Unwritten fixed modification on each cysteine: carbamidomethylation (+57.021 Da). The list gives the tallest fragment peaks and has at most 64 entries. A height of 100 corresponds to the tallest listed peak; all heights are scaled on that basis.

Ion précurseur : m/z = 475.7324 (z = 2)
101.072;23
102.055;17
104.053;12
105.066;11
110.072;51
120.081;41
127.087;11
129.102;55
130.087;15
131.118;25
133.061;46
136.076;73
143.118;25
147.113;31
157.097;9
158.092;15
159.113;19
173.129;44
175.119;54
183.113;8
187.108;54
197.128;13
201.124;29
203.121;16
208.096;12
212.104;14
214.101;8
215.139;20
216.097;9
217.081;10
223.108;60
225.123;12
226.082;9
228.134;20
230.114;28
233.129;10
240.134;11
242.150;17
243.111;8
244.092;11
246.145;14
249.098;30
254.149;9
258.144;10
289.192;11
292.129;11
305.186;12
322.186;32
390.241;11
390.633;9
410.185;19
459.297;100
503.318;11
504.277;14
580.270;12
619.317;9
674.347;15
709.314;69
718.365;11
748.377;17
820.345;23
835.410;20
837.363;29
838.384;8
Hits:
#1 IQEEEFR [98%]
Elemental formula: C41H63N11O15 | Matched intensity: 25% | Neutral mass: 949.450 Da
Matched peaks:
709.314,y5
175.119,y1
120.081,F immonium
322.186,y2
837.363,y6
820.345,y6-NH3
101.072,Q immonium
410.185,y6-H2O++
242.150,b2
102.055,E immonium
158.092,y1-NH3
580.270,y4
225.123,b2-NH3

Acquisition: Digestion: trypsin. The fragmentation method was HCD, and the measurements were made on Q Exactive HF.